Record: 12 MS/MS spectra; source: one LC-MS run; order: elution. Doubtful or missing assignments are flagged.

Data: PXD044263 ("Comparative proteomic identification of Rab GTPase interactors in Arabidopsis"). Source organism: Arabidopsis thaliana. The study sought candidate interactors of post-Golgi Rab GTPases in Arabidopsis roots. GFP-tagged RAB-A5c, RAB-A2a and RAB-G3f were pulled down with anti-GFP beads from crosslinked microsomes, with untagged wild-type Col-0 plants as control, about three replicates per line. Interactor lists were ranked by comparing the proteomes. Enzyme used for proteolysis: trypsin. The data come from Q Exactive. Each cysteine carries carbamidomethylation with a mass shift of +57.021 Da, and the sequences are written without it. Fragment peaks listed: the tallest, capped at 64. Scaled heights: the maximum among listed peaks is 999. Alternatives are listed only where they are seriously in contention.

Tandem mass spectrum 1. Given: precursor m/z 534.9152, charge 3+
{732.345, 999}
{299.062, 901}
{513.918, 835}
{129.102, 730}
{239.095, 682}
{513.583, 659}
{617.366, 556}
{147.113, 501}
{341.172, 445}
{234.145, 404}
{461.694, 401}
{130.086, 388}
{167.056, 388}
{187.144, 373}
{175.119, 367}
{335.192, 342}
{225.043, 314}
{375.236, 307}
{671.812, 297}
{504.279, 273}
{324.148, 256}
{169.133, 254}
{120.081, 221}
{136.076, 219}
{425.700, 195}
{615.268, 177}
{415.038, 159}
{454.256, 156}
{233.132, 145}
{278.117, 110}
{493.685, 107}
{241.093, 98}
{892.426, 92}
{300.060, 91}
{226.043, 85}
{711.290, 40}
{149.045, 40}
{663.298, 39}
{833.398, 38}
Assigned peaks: 175.12 y_1 +R | 375.24 y_3 +SI | 504.28 y_4 +E | 617.37 y_5 +L | 615.27 y_10^2+ | 671.81 y_11^2+ +I | 833.40 b_7 | 493.69 b_8^2+ +D(+37.95) | 663.30 y_11-NH3^2+ | 233.13 a_2 | 513.58 precursor-CH4SO^3+ | 513.92 precursor-CH4SO^3+ 13C
Sequences that fit:
1. M(+15.99)LIGNKCDLESIR plus a calcium ion in place of two protons (+37.947 Da), site not determined - probable

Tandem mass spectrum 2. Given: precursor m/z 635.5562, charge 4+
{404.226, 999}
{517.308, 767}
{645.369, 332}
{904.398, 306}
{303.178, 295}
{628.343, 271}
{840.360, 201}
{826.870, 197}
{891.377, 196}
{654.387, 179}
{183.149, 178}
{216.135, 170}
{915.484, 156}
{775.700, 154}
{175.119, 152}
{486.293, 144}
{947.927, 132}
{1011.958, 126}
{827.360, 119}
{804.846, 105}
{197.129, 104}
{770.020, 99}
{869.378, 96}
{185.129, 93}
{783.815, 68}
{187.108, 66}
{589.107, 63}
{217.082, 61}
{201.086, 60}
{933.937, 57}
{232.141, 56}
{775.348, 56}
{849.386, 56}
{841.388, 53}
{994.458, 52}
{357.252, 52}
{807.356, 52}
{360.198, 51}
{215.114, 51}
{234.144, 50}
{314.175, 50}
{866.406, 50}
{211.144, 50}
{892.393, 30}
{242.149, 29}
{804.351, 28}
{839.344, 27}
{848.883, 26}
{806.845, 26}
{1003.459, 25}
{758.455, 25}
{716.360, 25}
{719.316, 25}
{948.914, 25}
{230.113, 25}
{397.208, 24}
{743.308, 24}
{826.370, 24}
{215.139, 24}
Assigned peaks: 175.12 y_1 +R | 232.14 y_2 +G | 303.18 y_3 +A | 404.23 y_4 +T | 517.31 y_5 +I | 645.37 y_6 +Q | 758.46 y_7 +L | 216.14 b_2 +SK | 826.87 b_14^2+ | 891.38 b_15^2+ +E | 947.93 b_16^2+ +L | 1011.96 b_17^2+ +Q | 770.02 b_20^3+ +ITA | 215.11 y_2-NH3 | 628.34 y_6-NH3 | 197.13 internal-IT-H2O | 201.09 internal-AE | 215.14 internal-IT | 217.08 internal-ES | 230.11 internal-TAG | 242.15 internal-LQ
Sequences that fit:
1. SKAEAESLYQSKYEELQITAGR plus a calcium ion in place of two protons (+37.947 Da), site not determined - possible

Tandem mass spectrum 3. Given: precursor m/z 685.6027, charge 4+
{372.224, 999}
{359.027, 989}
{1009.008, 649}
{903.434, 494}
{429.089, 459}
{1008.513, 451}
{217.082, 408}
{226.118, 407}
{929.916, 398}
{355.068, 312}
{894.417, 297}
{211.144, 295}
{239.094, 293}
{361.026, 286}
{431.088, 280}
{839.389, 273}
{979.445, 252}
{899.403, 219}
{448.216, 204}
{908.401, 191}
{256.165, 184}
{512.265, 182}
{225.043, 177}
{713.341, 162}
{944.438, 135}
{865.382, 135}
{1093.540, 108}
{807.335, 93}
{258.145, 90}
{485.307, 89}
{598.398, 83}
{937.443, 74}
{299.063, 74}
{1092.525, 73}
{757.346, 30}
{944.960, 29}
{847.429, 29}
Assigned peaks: 372.22 y_3 +PQK | 485.31 y_4 +L | 598.40 y_5 +I | 903.43 y_16^2+ | 1008.51 y_18^2+ +PI | 256.17 b_3 +AIA | 757.35 b_14^2+ | 908.40 b_17^2+ +SQS | 258.15 y_2-NH3 | 899.40 b_17-H2O^2+ | 355.07 internal-ND(+37.96)S | 1009.01 y_18^2+ 13C
Sequences that fit:
1. AIAIMSHPIPNTNDSQSVQVILPQK with a potassium ion in place of a proton (+37.956 Da) (unlocalised) - possible

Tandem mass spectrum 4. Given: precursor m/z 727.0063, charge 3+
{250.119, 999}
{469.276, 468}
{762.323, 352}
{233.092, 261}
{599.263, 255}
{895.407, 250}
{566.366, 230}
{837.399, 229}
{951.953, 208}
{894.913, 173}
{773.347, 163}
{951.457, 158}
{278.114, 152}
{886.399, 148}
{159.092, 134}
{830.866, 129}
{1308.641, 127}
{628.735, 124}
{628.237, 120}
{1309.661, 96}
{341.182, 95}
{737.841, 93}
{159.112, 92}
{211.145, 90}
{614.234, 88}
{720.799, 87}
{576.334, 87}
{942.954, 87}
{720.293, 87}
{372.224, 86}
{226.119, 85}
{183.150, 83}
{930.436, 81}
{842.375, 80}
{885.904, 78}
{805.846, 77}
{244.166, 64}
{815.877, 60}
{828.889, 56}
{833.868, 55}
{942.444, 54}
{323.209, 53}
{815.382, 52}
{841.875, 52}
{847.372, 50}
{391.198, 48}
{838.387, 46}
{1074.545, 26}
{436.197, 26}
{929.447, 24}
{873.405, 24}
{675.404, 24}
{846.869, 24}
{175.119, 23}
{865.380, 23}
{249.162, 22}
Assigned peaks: 372.22 y_3 +PQK | 469.28 y_4 +P | 737.84 y_13^2+ | 837.40 y_15^2+ +AQ | 894.91 y_16^2+ +D | 951.46 y_17^2+ +L | 278.11 b_2 +NY | 391.20 b_3 +L | 828.89 y_15-NH3^2+ | 885.90 y_16-H2O^2+ | 886.40 y_16-NH3^2+ | 942.44 y_17-H2O^2+ | 942.95 y_17-NH3^2+ | 250.12 a_2 | 226.12 internal-PQ | 895.41 y_16^2+ 13C | 951.95 y_17^2+ 13C
Sequences that fit:
1. NYLDAQYYGEIAIGTPPQK + a calcium ion in place of two protons (+37.947 Da) (site open) - possible

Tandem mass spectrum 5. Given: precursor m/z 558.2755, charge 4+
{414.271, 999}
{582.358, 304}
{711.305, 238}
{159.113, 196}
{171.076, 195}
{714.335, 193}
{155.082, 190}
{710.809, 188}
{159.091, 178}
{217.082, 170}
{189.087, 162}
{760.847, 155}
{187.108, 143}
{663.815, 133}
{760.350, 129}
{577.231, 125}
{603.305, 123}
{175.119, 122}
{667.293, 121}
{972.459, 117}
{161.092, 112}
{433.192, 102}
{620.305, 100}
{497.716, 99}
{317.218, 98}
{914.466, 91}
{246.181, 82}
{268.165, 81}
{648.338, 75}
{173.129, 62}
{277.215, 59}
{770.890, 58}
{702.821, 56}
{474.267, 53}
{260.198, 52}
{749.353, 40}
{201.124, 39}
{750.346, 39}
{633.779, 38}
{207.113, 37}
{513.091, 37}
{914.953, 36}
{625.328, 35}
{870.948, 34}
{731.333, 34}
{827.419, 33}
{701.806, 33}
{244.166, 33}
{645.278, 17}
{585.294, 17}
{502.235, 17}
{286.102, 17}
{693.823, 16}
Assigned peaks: 260.20 y_2 +LK | 317.22 y_3 +G | 159.11 y_3^2+ | 414.27 y_4 +P | 582.36 y_6 +PA | 749.35 y_7 +E(+37.95) | 663.82 y_12^2+ | 714.34 y_13^2+ +T | 770.89 y_14^2+ +L | 827.42 y_15^2+ +L | 870.95 y_16^2+ +S | 914.47 y_17^2+ +S | 187.11 b_2 +VS | 731.33 y_7-H2O | 497.72 y_9-NH3^2+ | 155.08 internal-PG | 161.09 internal-ST-CO | 171.08 internal-ST-H2O | 173.13 internal-SL-CO | 189.09 internal-ST | 201.12 internal-SL | 217.08 internal-TD | 268.17 internal-PGL
Sequences that fit:
1. VSTDSSLLTTLTFDEPAPGLK plus a calcium ion in place of two protons (+37.947 Da), site not determined - probable

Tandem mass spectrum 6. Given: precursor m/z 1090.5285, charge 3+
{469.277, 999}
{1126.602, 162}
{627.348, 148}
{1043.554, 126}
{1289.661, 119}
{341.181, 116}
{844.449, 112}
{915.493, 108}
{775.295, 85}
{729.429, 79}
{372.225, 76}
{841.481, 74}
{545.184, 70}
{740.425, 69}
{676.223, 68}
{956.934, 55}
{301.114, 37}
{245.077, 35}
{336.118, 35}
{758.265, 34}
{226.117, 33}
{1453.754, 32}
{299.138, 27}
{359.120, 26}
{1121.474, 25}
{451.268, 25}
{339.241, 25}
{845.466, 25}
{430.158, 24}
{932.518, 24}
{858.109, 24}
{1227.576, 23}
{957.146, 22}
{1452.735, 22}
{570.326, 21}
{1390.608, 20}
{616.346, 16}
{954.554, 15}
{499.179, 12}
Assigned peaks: 372.23 y_3 +PQK | 469.28 y_4 +P | 570.33 y_5 +T | 627.35 y_6 +G | 740.43 y_7 +I | 841.48 y_8 +T | 954.55 y_9 +I | 1126.60 y_11 +GD | 1289.66 y_12 +Y | 1452.74 y_13 +Y | 245.08 b_2 +DE | 359.12 b_3 +N | 430.16 b_4 +A | 545.18 b_5 +D | 676.22 b_6 +M | 775.30 b_7 +V | 1227.58 b_11 | 1390.61 b_12 +Y | 451.27 y_4-H2O | 758.27 b_7-NH3 | 226.12 internal-PQ | 301.11 internal-NAD | 336.12 internal-YGD | 339.24 internal-PLK | 499.18 internal-YYGD | 616.35 internal-PLKNY | 729.43 internal-PLKNYL
Sequences that fit:
1. DENADMVPLKNYLDAQYYGDITIGTPPQK - confident
Modified residues: none
Theoretical neutral mass: 3268.5598 Da
Bond coverage: 18 of 28

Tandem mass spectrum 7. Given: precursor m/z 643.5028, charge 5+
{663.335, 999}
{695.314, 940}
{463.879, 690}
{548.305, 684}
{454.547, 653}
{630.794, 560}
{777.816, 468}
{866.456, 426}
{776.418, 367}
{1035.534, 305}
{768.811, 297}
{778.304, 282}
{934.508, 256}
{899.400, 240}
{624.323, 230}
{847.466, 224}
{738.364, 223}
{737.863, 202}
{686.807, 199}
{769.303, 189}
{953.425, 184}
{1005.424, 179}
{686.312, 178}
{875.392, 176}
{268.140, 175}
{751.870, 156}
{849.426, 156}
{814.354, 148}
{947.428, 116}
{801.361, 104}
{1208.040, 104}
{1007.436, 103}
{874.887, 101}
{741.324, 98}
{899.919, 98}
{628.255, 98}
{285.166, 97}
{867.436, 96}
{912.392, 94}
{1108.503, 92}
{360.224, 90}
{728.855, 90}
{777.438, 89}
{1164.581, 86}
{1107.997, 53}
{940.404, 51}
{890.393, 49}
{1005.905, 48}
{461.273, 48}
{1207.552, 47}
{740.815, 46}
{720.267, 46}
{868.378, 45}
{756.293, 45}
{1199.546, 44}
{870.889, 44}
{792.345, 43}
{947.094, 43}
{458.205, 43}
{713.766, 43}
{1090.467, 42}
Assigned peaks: 360.22 y_3 +NVK | 461.27 y_4 +T | 548.31 y_5 +S | 663.34 y_6 +D | 776.42 y_7 +L | 847.47 y_8 +A | 1035.53 y_10 +TS | 740.82 y_13^2+ +FME(+37.95) | 814.35 y_14^2+ +F | 870.89 y_15^2+ +L | 899.40 y_16^2+ +G | 1007.44 y_18^2+ +SE | 1207.55 y_22^2+ | 867.44 b_17^2+ | 890.39 y_16-H2O^2+ | 728.86 b_15-NH3^2+
Sequences that fit:
1. AVSVEEGKSLAESEGLFFMETSALDSTNVK, carrying a calcium ion in place of two protons (+37.947 Da) at an undetermined site - possible

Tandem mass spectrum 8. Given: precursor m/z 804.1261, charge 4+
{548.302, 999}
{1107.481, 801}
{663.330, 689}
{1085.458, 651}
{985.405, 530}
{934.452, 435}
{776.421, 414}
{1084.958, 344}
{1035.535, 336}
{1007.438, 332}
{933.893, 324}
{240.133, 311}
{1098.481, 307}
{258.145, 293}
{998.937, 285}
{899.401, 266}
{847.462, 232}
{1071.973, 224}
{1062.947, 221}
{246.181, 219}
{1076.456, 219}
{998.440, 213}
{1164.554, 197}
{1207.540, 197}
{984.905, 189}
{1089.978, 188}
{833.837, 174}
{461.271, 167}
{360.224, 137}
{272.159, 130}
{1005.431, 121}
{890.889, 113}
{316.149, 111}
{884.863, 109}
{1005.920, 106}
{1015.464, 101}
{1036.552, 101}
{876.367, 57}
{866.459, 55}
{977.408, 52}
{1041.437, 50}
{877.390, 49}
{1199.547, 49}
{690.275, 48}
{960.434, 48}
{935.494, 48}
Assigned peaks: 246.18 y_2 +VK | 360.22 y_3 +N | 461.27 y_4 +T | 548.30 y_5 +S | 663.33 y_6 +D | 776.42 y_7 +L | 847.46 y_8 +A | 1035.54 y_10 +TS | 899.40 y_16^2+ | 1007.44 y_18^2+ +SE | 1071.97 y_19^2+ +E | 1107.48 y_20^2+ +A | 1207.54 y_22^2+ +SL | 258.15 b_3 +AVS | 1089.98 b_20^2+ | 890.89 y_16-NH3^2+ | 998.44 y_18-H2O^2+ | 998.94 y_18-NH3^2+ | 1062.95 y_19-H2O^2+ | 1098.48 y_20-H2O^2+ | 240.13 b_3-H2O | 272.16 internal-SLA | 316.15 internal-SVE
Sequences that fit:
1. AVSVEEGKSLAESEGLFFMETSALDSTNVK and a calcium ion in place of two protons (+37.947 Da), position not fixed by the fragments - possible

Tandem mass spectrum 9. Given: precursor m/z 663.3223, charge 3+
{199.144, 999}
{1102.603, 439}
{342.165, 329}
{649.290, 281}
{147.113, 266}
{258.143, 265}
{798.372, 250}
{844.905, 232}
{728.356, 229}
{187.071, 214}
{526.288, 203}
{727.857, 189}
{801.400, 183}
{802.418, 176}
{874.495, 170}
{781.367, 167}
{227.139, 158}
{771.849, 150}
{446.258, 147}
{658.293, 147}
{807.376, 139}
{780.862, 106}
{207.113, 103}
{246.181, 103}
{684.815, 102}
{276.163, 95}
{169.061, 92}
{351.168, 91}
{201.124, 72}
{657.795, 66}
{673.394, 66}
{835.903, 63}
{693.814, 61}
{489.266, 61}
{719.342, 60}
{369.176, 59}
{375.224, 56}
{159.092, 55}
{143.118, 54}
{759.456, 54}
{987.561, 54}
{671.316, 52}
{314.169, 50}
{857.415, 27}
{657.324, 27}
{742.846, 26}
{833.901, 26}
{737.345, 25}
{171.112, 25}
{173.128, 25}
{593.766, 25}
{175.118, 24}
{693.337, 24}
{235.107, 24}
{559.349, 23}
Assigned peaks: 147.11 y_1 +K | 375.22 y_3 +VE | 489.27 y_4 +N | 673.39 y_6 +AL | 802.42 y_7 +E | 671.32 y_12^2+ | 727.86 y_13^2+ +I | 801.40 y_14^2+ +F | 844.91 y_15^2+ +S | 187.07 b_2 +EG | 258.14 y_2-H2O | 719.34 y_13-NH3^2+ | 835.90 y_15-H2O^2+ | 169.06 b_2-H2O | 369.18 b_4-H2O | 657.32 precursor-H2O^3+ | 314.17 internal-ALE | 728.36 y_13^2+ 13C
Sequences that fit:
1. EGLSFIETSALEALNVEK and a calcium ion in place of two protons (+37.947 Da), position not fixed by the fragments - probable

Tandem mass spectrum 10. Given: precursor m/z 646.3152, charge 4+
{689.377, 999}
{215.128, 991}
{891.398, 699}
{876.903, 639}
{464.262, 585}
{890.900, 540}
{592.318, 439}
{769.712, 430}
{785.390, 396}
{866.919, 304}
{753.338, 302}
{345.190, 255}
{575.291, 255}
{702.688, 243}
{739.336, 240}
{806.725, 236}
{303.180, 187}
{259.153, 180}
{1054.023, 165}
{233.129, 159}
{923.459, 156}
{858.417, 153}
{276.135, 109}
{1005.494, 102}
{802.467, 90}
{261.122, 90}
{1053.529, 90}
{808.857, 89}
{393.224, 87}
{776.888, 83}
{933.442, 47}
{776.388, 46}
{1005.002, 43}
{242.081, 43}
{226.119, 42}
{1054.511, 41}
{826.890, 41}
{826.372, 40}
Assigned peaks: 393.22 y_3 +FAR | 464.26 y_4 +A | 592.32 y_5 +Q | 689.38 y_6 +P | 345.19 y_6^2+ | 802.47 y_7 +L | 785.39 y_14^2+ | 866.92 y_15^2+ +Y | 923.46 y_16^2+ +I | 1005.00 y_17^2+ +Y | 1053.53 y_18^2+ +P | 276.14 b_2 +FQ | 575.29 y_5-NH3 | 776.39 y_14-H2O^2+ | 776.89 y_14-NH3^2+ | 858.42 y_15-NH3^2+ | 226.12 internal-PQ | 233.13 internal-PY-CO | 261.12 internal-PY | 1054.02 y_18^2+ 13C
Sequences that fit:
1. FQGGSPYIYPLYGLGELPQAFAR plus a calcium ion in place of two protons (+37.947 Da), site not determined - probable

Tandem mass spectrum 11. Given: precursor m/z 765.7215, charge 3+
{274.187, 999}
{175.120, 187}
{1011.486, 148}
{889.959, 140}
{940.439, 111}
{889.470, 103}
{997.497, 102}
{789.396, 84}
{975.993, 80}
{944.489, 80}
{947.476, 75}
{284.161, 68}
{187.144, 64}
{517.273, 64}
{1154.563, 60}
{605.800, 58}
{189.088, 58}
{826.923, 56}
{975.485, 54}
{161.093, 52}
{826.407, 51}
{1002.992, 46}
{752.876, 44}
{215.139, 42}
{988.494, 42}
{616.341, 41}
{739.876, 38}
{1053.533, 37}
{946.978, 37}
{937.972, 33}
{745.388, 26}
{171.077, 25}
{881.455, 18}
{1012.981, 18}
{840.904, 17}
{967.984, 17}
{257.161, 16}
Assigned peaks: none made
Sequences that fit: unidentified

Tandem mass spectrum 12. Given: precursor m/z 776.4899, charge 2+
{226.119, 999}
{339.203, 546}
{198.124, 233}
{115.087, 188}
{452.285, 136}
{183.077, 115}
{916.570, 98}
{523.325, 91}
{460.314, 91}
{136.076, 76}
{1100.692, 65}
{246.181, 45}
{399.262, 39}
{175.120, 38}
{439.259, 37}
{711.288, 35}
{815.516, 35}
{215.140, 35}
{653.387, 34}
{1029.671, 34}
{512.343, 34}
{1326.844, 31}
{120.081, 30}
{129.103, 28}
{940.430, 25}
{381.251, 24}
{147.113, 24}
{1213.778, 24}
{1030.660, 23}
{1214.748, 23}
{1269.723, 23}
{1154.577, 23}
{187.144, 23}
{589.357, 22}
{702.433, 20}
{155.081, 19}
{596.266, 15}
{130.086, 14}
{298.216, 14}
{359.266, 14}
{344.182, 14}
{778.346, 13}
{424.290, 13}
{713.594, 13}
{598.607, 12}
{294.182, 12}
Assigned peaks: 147.11 y_1 +K | 246.18 y_2 +V | 359.27 y_3 +I | 460.31 y_4 +T | 589.36 y_5 +E | 702.43 y_6 +L | 815.52 y_7 +L | 916.57 y_8 +T | 1100.69 y_10 +AL | 1213.78 y_11 +L | 226.12 b_2 +(+26.02)-AQ | 339.20 b_3 +L | 452.29 b_4 +L | 523.33 b_5 +A | 129.10 y_1-H2O | 130.09 y_1-NH3 | 399.26 y_7-H2O^2+ | 198.12 a_2 | 424.29 a_4 | 187.14 internal-LT-CO | 215.14 internal-LT | 344.18 internal-LET
Sequences that fit:
1. (+26.02)-AQLLALTLLETIVK - probable
Modified residues: an acetaldehyde adduct on the N-terminus
Theoretical neutral mass: 1550.9647 Da
Bond coverage: 12 of 13